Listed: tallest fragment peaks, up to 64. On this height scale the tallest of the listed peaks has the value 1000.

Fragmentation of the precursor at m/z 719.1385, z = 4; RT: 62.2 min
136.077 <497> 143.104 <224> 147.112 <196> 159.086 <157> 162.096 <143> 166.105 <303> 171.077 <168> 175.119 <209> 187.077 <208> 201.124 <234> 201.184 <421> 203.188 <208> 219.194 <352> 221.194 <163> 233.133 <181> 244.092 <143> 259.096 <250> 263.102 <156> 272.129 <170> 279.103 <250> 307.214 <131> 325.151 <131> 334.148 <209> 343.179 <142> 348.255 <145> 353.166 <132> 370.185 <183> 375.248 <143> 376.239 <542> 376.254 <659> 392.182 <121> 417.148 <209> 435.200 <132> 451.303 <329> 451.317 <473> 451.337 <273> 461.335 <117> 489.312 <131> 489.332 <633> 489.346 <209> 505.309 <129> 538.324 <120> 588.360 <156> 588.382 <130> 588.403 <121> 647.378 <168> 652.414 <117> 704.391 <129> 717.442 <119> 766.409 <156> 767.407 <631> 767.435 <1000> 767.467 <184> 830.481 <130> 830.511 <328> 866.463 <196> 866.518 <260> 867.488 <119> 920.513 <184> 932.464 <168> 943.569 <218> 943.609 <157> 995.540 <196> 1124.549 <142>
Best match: (itraq8)-AIYDVEEATSTAFDIILEHK(itraq8)
How sure: 90%
Next best: -
Elemental formula: C116[13C]14H205N29[15N]2O41
Calculated mass: 2872.5320 Da
Intensity explained: 31%
Bonds covered: 9 of 19
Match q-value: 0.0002
Precursor neutral mass: 2872.525 Da
Residues the ladder does not order: V5-E6, E7-I15, L17-E18
Matched peaks:
136.077 Y immonium
348.255 a_1
376.254 b_1
392.182 int. IYD
451.317 y_1
461.335 a_2
489.332 b_2
588.382 y_2
652.414 b_3
767.435 b_4
830.511 y_4
943.569 y_5
995.540 b_6

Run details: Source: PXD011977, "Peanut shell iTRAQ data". The sample was obtained from Arachis hypogaea. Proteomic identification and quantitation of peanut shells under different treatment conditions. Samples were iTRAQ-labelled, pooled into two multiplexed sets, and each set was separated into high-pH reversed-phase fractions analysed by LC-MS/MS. The peptides result from digestion with trypsin. Instrument used: TripleTOF 5600.